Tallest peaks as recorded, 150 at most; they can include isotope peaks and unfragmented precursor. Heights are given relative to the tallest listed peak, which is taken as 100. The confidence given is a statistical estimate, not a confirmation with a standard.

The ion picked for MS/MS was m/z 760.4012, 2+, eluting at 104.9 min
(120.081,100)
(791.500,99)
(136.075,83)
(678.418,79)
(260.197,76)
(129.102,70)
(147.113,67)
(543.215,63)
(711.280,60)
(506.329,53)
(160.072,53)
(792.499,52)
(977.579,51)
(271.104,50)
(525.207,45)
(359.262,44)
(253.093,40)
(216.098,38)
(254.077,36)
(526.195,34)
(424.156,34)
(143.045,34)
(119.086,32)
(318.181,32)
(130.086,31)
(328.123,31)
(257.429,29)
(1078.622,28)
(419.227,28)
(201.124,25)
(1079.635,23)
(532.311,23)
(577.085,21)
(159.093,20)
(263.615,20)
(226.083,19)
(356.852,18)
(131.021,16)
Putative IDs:
* [Formyl]-NQGNTWLTAFVLK: fairly high, 90%
Mods: formylation on the N-terminus | Theoretical neutral mass: 1518.7831 Da | Backbone bonds with an ion: 11 of 12 | Neutral mass: 1518.788 Da
Peak identities: 120.08 -> F immonium, 791.50 -> y_7, 678.42 -> y_6, 260.20 -> y_2, 129.10 -> y_1-H2O, 147.11 -> y_1, 543.22 -> b_5, 711.28 -> b_6-H2O, 506.33 -> y_4, 792.50 -> y_7 isotope, 977.58 -> y_8, 271.10 -> b_2, 525.21 -> b_5-H2O, 359.26 -> y_3, 253.09 -> b_2-H2O, 216.10 -> internal-NT, 254.08 -> b_2-NH3, 526.20 -> b_5-NH3, 424.16 -> b_4-H2O, 143.05 -> b_1, 318.18 -> internal-AFV, 130.09 -> y_1-NH3, 328.12 -> b_3, 1078.62 -> y_9, 419.23 -> internal-TAFV, 1079.64 -> y_9 isotope, 159.09 -> W immonium

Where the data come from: Sample from Homo sapiens. Sample conditions: material: wound fluid; clinical group: fingertip amputation wound; treatment: silicone finger cap. Protein cleavage by trypsin. Spectra from Q Exactive HF.